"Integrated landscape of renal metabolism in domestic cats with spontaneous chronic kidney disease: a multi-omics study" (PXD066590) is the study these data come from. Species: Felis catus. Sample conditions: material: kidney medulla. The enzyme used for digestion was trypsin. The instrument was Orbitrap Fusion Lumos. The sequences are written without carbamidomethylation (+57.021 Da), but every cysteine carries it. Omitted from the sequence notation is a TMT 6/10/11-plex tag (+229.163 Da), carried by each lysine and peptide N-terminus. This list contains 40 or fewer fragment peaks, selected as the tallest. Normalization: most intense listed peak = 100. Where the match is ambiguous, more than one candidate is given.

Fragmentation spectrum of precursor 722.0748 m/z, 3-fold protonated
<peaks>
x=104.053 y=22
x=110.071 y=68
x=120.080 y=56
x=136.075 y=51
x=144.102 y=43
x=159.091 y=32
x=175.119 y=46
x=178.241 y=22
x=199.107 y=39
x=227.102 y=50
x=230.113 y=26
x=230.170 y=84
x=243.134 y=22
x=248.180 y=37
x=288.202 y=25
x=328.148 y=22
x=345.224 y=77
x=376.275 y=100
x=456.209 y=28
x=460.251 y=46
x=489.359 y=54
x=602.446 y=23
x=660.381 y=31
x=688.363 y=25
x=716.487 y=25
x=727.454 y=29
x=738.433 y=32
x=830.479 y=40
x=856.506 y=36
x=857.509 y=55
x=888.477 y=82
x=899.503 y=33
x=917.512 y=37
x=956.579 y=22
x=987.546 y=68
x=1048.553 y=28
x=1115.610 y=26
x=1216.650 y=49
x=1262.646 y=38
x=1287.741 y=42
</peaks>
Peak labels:
376.275,y_1
230.170,whole tag
489.359,y_2
830.479,b_6
1262.646,b_10
917.512,b_7
899.503,b_7-H2O
159.091,immonium W
660.381,b_4
1048.553,b_8
716.487,y_4
602.446,y_3
104.053,immonium M
Interpretation: LTESGLSMVDWNLIK (0.99)
PTMs: only the fixed ones | Molecular formula: C92[13C]8H164N20[15N]2O28S | Calculated mass: 2163.2015 Da | Error: +0.5 ppm | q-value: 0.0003 | From protein: Cytochrome c oxidase assembly homolog COX15 (COX15, A0ABI7YH45) | Position in protein: 95-109